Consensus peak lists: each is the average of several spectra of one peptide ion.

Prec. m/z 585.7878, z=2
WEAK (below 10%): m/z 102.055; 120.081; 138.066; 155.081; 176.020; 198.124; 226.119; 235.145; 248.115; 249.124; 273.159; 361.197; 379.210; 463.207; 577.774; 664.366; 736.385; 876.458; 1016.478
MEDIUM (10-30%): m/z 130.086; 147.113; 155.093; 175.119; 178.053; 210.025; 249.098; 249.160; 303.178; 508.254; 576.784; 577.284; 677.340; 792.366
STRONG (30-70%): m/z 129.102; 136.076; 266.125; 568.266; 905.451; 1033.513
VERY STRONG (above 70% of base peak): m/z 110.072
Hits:
1. HQIDTLC[Carbamidomethyl]QR (99%)
Mods: carbamidomethylation on C7 | Molecular formula: C47H79N17O16S | Bond coverage: 7 of 8 | Residues the ladder does not order: T5-L6
Matched peaks: Imm-H at 110.072 | y7 at 905.451 | b2 at 266.125 | y8 at 1033.513 | y1 at 175.119 | b2-NH3 at 249.098 | y5 at 677.340 | y6 at 792.366 | y2 at 303.178 | prec-H2O++ at 576.784 | y8-H2O++ at 508.254 | y3 at 463.207 | b3-H2O at 361.197 | y8-NH3 at 1016.478 | b2-H2O at 248.115 | b3 at 379.210

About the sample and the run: Sample origin: Escherichia coli. Dissociation method: HCD.